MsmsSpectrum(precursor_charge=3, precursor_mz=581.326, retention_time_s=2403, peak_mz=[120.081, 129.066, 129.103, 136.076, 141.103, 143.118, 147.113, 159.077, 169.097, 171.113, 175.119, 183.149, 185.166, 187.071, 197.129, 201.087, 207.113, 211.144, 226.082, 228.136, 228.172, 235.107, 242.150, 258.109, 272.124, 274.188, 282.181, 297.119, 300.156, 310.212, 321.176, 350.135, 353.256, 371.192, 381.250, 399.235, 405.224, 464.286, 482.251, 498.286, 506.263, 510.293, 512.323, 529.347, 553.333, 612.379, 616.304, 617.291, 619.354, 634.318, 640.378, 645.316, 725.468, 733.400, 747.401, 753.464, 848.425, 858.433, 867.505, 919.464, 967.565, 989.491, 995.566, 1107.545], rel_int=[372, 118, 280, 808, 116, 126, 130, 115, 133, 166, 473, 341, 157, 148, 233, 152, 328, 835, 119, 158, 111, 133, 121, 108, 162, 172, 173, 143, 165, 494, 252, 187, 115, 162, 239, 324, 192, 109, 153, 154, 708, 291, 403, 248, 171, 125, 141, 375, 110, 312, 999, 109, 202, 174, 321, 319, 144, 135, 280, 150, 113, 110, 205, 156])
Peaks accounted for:
mz,ion
147.113,y1 +K
321.176,y3 +SS
506.263,y5 +GQ
634.318,y6 +Q
747.401,y7 +L
399.235,b3 +RLE
512.323,b4 +L
640.378,b5 +Q
753.464,b6 +L
867.505,b7 +N
995.566,b8 +Q
498.286,b8(2+)
129.103,y1-H2O
616.304,y6-H2O
617.291,y6-NH3
858.433,y8-NH3
725.468,a6
967.565,a8
371.192,int. ELQ
Top hit: RLELQLNQLQGQSSK
Reliability: 99%
Other contenders: n/a
Monoisotopic mass: 1740.9482 Da; Backbone bonds with an ion: 10 of 14; Protein's organism: Streptomyces peucetius; Measured neutral mass: 1740.956 Da; Residues whose order the peaks leave open: R1-E3, G11-Q12

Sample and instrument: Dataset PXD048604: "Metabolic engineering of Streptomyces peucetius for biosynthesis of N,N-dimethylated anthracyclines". Organism: Streptomyces peucetius subsp. caesius. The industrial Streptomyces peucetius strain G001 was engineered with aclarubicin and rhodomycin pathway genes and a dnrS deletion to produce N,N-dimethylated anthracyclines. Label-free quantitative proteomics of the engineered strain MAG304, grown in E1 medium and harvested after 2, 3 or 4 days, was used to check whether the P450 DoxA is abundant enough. Cleavage enzyme: trypsin. Acquisition: HCD on Q Exactive HF.